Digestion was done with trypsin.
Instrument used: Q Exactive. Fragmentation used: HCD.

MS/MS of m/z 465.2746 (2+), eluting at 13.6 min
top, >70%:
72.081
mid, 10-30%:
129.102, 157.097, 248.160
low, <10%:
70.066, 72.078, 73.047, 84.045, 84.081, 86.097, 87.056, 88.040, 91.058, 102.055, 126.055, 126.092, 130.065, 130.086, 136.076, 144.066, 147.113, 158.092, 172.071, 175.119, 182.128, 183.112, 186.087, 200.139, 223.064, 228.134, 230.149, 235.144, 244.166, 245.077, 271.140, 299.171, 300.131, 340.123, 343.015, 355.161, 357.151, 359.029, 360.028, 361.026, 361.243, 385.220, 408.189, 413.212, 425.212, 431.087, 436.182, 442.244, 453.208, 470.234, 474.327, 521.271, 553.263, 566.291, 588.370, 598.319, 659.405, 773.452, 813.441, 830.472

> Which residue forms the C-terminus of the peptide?
The residue is lysine (K).

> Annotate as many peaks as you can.
147.113 = y1 +K | 248.160 = y2 +T | 361.243 = y3 +I | 474.327 = y4 +I | 588.370 = y5 +N | 659.405 = y6 +A | 773.452 = y7 +N | 830.472 = y8 +G | 157.097 = b2 +VG | 271.140 = b3 +N | 130.086 = y1-NH3 | 230.149 = y2-H2O | 813.441 = y8-NH3 | 129.102 = a2 | 158.092 = int(NA-CO) | 172.071 = int(GN) | 186.087 = int(NA) | 200.139 = int(NI-CO) | 228.134 = int(NI) | 299.171 = int(ANI) | 300.131 = int(NAN) | 357.151 = int(GNAN) | 413.212 = int(NANI) | 72.081 = imm(V) | 84.081 = imm(K-NH3) | 86.097 = imm(L/I) | 87.056 = imm(N)

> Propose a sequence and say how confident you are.
VGNANIITK
Certainty: 0.99

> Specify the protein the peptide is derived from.
Apolipophorins (apolpp, Q9V496), residues 177 to 185; it is shared, with other genes numbering 1.